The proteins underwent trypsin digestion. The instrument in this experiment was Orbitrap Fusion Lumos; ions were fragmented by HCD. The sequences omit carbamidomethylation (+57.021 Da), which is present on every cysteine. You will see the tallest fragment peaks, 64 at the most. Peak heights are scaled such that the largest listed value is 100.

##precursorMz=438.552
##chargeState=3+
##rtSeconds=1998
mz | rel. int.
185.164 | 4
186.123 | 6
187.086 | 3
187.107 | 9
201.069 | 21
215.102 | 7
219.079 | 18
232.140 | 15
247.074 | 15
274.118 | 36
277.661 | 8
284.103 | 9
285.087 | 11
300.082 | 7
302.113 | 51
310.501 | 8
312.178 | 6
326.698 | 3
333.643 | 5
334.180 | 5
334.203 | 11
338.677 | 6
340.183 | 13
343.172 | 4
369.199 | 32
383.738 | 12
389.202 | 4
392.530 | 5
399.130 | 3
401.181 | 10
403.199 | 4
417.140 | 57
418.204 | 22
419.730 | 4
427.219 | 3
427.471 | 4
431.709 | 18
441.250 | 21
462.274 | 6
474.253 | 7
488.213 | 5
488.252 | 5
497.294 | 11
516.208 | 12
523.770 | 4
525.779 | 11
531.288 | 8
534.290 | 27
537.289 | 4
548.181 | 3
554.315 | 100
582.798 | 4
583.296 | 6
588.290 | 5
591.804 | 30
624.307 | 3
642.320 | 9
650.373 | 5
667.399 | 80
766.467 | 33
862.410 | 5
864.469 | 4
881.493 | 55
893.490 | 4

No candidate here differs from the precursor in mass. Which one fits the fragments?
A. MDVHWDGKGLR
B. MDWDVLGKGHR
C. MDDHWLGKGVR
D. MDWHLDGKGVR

Which one? B, MDWDVLGKGHR.

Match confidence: confident, 99%
Identified fragments: 186.123 [int GK] | 187.107 [int DV-CO] | 215.102 [int DV] | 219.079 [a2] | 247.074 [b2] | 274.118 [int DW-CO] | 277.661 [y5^2+] | 302.113 [int DW] | 312.178 [y2] | 334.203 [y6^2+] | 369.199 [y3] | 383.738 [y7^2+] | 401.181 [int WDV] | 417.140 [int DWD] | 441.250 [y8^2+] | 497.294 [y4] | 516.208 [int DWDV] | 525.779 [y9-NH3^2+] | 534.290 [y9^2+] | 537.289 [y5-NH3] | 548.181 [b4] | 554.315 [y5] | 582.798 [y10-H2O^2+] | 583.296 [y10-NH3^2+] | 591.804 [y10^2+] | 650.373 [y6-NH3] | 667.399 [y6] | 766.467 [y7] | 864.469 [y8-NH3] | 881.493 [y8]